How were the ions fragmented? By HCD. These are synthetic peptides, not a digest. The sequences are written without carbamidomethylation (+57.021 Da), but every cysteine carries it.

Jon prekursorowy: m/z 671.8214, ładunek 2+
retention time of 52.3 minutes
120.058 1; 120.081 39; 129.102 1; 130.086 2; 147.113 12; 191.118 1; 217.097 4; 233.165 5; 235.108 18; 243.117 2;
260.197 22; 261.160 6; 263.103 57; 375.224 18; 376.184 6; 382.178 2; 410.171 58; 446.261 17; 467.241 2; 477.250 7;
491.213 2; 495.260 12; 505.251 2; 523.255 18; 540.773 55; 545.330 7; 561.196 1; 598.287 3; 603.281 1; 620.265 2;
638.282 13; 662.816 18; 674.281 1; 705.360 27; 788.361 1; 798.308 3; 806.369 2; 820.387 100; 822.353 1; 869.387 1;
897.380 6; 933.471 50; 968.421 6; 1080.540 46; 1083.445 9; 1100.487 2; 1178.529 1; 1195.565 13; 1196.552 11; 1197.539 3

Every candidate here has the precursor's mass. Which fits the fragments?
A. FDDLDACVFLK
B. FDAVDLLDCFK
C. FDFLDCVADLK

Best fit: C
How many b and y ions does each candidate match? 10 for A, 8 for B and 21 for C.

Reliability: secure, 99%
Labelled peaks: 120.081 imm(F), 129.102 y1-H2O, 130.086 y1-NH3, 147.113 y1, 233.165 int FL-CO, 235.108 a2, 260.197 y2, 261.160 int FL, 263.103 b2, 375.224 y3, 376.184 int DFL, 382.178 a3, 410.171 b3, 446.261 y4, 467.241 y8++, 491.213 int DFLD, 495.260 a4, 523.255 b4, 540.773 y9++, 545.330 y5, 598.287 y10++, 638.282 b5, 662.816 precursor-H2O++, 705.360 y6, 798.308 b6, 820.387 y7, 869.387 a7, 897.380 b7, 933.471 y8, 968.421 b8, 1080.540 y9, 1083.445 b9, 1178.529 b10-H2O, 1195.565 y10